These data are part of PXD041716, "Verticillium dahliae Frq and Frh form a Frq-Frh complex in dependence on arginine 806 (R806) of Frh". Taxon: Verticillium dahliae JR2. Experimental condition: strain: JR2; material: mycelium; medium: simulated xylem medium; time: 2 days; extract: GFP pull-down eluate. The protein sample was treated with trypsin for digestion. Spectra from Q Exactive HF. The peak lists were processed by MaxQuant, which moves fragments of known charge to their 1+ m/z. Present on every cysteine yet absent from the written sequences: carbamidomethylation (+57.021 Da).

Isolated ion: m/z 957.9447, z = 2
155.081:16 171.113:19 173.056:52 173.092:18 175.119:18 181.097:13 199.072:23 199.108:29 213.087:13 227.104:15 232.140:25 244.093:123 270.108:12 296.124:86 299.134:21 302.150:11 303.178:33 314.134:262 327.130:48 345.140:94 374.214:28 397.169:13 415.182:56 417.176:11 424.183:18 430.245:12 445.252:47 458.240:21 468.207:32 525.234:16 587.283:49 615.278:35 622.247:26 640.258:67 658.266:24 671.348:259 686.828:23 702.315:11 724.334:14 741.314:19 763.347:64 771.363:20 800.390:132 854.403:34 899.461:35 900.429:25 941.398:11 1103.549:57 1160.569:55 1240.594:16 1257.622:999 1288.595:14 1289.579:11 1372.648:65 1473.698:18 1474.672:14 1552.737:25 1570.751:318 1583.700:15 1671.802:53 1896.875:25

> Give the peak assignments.
175.119,y1
232.140,y2
303.178,y3
374.214,y4
445.252,y5
671.348,y7
800.390,y8
899.461,y9
1103.549,y11
1160.569,y12
1257.622,y13
1372.648,y14
686.828,y14++
1473.698,y15
1570.751,y16
1671.802,y17
900.429,y19++
173.056,b2
244.093,b3
345.140,b4
658.266,b7
1240.594,y13-NH3
1552.737,y16-H2O
327.130,b4-H2O
424.183,b5-H2O
525.234,b6-H2O
640.258,b7-H2O
941.398,b10-H2O
155.081,int. PG
171.113,int. TP-CO
173.092,int. AT
181.097,int. TP-H2O
199.108,int. TP
213.087,int. DP
227.104,int. EP
270.108,int. DPG
296.124,int. PTD-H2O
302.150,int. PGF
314.134,int. PTD
415.182,int. TPTD
417.176,int. DPGF
458.240,int. PGFGV
468.207,int. PTDPG
587.283,int. PGFGVE
615.278,int. PTDPGF

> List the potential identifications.
1) DGATPTDPGFGVEPEAAAGR - 99%

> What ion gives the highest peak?
m/z 1257.622: y13, the last 13 residues (PGFGVEPEAAAGR), charge 1+.